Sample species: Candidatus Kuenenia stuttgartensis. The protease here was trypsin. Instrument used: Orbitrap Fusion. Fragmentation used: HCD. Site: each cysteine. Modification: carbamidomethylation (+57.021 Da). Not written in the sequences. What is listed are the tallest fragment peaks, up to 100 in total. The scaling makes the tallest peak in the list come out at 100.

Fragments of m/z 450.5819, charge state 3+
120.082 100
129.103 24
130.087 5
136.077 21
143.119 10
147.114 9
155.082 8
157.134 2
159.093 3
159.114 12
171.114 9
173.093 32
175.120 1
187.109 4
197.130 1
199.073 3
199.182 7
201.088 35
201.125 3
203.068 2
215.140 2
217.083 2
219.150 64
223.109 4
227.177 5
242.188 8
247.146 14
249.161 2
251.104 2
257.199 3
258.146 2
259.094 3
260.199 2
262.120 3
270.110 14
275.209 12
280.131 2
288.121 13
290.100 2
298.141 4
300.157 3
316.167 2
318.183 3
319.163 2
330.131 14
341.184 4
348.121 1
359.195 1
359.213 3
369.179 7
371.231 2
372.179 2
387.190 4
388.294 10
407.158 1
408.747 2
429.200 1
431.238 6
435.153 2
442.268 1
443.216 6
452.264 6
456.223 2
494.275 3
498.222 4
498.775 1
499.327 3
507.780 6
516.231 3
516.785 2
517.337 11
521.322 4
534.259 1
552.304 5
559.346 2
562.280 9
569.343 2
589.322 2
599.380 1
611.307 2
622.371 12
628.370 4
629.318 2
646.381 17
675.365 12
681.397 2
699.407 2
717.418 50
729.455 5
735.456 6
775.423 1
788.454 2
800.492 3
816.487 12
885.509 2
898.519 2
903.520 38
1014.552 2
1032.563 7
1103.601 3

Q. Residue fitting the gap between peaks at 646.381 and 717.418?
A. The gap is 71.037, which matches alanine (A), residue mass 71.037.

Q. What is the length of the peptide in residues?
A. Residues: 12.

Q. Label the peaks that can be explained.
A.
* 147.114 = y1
* 275.209 = y2
* 388.294 = y3
* 517.337 = y4
* 646.381 = y5
* 717.418 = y6
* 359.213 = y6++
* 816.487 = y7
* 408.747 = y7++
* 903.520 = y8
* 452.264 = y8++
* 1032.563 = y9
* 516.785 = y9++
* 1103.601 = y10
* 552.304 = y10++
* 247.146 = b2
* 318.183 = b3
* 534.259 = b5
* 129.103 = y1-H2O
* 130.087 = y1-NH3
* 257.199 = y2-H2O
* 499.327 = y4-H2O
* 628.370 = y5-H2O
* 699.407 = y6-H2O
* 885.509 = y8-H2O
* 1014.552 = y9-H2O
* 507.780 = y9-H2O++
* 219.150 = a2
* 143.119 = int VA-CO
* 159.114 = int SV-CO
* 171.114 = int VA
* 173.093 = int AE-CO
* 187.109 = int SV
* 199.073 = int ES-H2O
* 201.088 = int AE
* 217.083 = int ES
* 242.188 = int LK
* 258.146 = int SVA
* 259.094 = int EE
* 270.110 = int AES-H2O
* 288.121 = int AES
* 300.157 = int VAE
* 330.131 = int AEE
* 371.231 = int ELK
* 372.179 = int EEL
* 387.190 = int VAES
* 429.200 = int VAEE
* 443.216 = int AEEL
* 120.082 = imm F

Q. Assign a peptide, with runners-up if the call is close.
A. FVAESVAEELKK
Conf.: 0.99

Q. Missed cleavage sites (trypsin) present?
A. 1, after K11.

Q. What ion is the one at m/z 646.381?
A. For m/z 646.381, the assignment is y5: the last 5 residues (EELKK), charge 1+.

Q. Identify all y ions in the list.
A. y1, y2, y3, y4, y5, y6, y7, y8, y9 and y10.